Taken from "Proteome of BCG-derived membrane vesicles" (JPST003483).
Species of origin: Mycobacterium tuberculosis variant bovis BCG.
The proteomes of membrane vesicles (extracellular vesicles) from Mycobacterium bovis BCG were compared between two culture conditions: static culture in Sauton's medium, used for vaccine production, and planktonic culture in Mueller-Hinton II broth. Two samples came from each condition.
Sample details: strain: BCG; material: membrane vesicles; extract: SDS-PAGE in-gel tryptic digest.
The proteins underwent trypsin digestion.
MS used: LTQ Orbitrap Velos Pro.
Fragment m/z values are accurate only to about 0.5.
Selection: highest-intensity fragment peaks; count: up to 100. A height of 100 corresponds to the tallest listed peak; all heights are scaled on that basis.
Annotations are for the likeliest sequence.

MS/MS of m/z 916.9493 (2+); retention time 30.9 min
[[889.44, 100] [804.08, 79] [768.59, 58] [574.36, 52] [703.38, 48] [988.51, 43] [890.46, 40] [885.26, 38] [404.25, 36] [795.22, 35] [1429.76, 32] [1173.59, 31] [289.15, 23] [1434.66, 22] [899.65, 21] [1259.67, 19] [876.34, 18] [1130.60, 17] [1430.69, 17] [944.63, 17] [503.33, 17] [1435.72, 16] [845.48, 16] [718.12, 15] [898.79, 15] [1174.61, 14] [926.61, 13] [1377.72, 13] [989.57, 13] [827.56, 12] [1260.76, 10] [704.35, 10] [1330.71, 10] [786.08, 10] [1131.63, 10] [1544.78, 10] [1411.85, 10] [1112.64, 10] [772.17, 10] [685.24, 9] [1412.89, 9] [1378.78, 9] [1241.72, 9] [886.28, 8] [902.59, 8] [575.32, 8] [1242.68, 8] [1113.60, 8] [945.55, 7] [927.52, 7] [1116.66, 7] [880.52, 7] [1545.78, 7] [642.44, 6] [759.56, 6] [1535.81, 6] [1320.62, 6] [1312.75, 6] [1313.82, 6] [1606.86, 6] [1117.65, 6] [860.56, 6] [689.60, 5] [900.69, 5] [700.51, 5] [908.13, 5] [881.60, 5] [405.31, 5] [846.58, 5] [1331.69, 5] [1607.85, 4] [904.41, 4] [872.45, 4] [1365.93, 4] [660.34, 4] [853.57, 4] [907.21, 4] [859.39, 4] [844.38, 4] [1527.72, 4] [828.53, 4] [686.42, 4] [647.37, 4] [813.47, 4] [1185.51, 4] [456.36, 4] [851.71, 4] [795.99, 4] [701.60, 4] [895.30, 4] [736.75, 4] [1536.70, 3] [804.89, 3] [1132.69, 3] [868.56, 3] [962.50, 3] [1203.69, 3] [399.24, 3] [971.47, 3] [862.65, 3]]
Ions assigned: 289.15 y2; 399.24 b4; 404.25 y3; 405.31 y3 iso1; 456.36 b5; 503.33 y4; 574.36 y5; 575.32 y5 iso1; 642.44 b7-H2O; 660.34 b7; 703.38 y6; 704.35 y6 iso1; 718.12 y13++; 768.59 y14++; 804.08 y15++; 845.48 b9; 846.58 b9 iso1; 860.56 y16++; 872.45 y7-NH3; 889.44 y7; 890.46 y7 iso1; 908.13 prec-H2O++; 926.61 b10-H2O; 944.63 b10; 945.55 b10 iso1; 971.47 y8-NH3; 988.51 y8; 989.57 y8 iso1; 1112.64 b11-H2O; 1116.66 y9; 1117.65 y9 iso1; 1130.60 b11; 1131.63 b11 iso1; 1173.59 y10; 1174.61 y10 iso1; 1241.72 b12-H2O; 1259.67 b12; 1260.76 b12 iso1; 1312.75 b13-H2O; 1313.82 b13-H2O iso1; 1320.62 y11; 1330.71 b13; 1331.69 b13 iso1; 1377.72 y12; 1378.78 y12 iso1; 1411.85 b14-H2O; 1412.89 b14-H2O iso1; 1429.76 b14; 1430.69 b14 iso1; 1434.66 y13; 1435.72 y13 iso1; 1527.72 b15-NH3; 1535.81 y14; 1536.70 y14 iso1; 1544.78 b15; 1545.78 b15 iso1; 1606.86 y15; 1607.85 y15 iso1
Suggested sequence: LIATGGM(ox)GQVWEAVDNR
Conf.: 99%
Modifications: oxidation on M7; Calculated monoisotopic mass: 1831.8887 Da; Precursor mass error: -2.5 ppm; Intensity explained: 75%; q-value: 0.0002; Species: Mycobacterium tuberculosis; Stretches of unproven order: N16-R17